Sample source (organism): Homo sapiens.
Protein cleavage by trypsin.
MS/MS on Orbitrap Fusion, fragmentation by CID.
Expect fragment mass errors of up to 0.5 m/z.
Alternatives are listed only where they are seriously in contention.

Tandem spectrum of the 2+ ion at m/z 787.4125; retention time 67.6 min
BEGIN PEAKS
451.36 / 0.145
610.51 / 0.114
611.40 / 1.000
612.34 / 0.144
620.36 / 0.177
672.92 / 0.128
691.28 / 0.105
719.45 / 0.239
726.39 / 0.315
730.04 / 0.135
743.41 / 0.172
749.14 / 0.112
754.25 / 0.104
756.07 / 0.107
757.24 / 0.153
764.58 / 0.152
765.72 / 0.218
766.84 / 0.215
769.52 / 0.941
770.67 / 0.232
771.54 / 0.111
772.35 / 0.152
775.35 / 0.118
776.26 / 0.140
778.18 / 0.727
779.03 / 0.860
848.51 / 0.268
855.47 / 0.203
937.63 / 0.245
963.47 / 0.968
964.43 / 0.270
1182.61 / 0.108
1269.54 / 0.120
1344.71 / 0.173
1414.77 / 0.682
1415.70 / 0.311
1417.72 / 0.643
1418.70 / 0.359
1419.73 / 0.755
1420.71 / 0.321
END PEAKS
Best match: [TMTpro]-SNNVEDC[Carbamidomethyl]K[TMTpro], probability 0.99
Calculated monoisotopic mass: 1572.8063 Da; Cleavages seen: 6 of 7; Protein: Solute carrier family 26 member 6 (SLC26A6, Q9BXS9); Residues: 622-629; Species: Homo sapiens; Observed mass: 1572.810 Da
Assignments:
451.36: y1
611.40: y2
726.39: y3
855.47: y4
1182.61: y7
620.36: b3
719.45: b4
848.51: b5
963.47: b6
778.18: precursor-H2O^2
612.34: y2+i
964.43: b6+i